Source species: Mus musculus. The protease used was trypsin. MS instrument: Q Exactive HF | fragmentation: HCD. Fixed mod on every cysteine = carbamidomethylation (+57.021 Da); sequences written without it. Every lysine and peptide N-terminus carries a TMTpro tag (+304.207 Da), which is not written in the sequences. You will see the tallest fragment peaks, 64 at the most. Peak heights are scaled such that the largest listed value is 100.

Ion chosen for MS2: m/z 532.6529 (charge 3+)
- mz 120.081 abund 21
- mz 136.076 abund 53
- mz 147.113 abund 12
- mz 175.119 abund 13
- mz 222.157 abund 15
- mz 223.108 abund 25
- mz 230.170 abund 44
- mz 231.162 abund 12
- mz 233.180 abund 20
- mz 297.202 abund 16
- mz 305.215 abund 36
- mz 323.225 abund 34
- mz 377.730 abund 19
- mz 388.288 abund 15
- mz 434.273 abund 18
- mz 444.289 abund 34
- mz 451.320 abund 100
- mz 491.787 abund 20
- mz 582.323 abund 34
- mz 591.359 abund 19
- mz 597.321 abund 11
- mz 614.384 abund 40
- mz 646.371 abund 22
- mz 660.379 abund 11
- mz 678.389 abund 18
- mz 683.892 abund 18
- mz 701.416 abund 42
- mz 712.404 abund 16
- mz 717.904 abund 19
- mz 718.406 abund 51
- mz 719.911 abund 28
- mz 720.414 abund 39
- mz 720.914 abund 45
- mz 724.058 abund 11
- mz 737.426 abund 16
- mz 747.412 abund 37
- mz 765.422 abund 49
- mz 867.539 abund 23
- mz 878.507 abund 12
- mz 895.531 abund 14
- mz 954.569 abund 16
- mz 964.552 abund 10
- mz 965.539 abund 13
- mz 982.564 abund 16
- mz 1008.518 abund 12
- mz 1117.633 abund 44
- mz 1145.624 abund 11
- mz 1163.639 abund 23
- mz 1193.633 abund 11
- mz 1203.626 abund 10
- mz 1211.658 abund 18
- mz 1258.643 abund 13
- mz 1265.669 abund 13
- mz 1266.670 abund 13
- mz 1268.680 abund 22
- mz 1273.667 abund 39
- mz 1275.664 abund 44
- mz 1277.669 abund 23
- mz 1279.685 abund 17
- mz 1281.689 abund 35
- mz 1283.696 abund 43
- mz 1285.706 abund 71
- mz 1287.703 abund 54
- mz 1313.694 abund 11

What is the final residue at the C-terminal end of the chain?
K, lysine.

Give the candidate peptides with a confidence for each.
1. RFSSLSYK [good, 95%]

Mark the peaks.
- 451.32: y1
- 136.08: imm. Y
- 765.42: b4-NH3
- 1117.63: a7
- 701.42: y3
- 614.38: y2
- 305.22: intact tag
- 867.54: a5
- 120.08: imm. F
- 491.79: b6++
- 591.36: b2-NH3
- 678.39: b3-NH3
- 954.57: a6
- 982.56: b6
- 895.53: b5
- 965.54: b6-NH3
- 878.51: b5-NH3
- 231.16: b1++
- 1145.62: b7
- 964.55: b6-H2O

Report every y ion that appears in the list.
y1, y2 and y3.

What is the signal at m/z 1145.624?
The annotation at m/z 1145.624 is b7, which stands for the first 7 residues (RFSSLSY), charge 1+.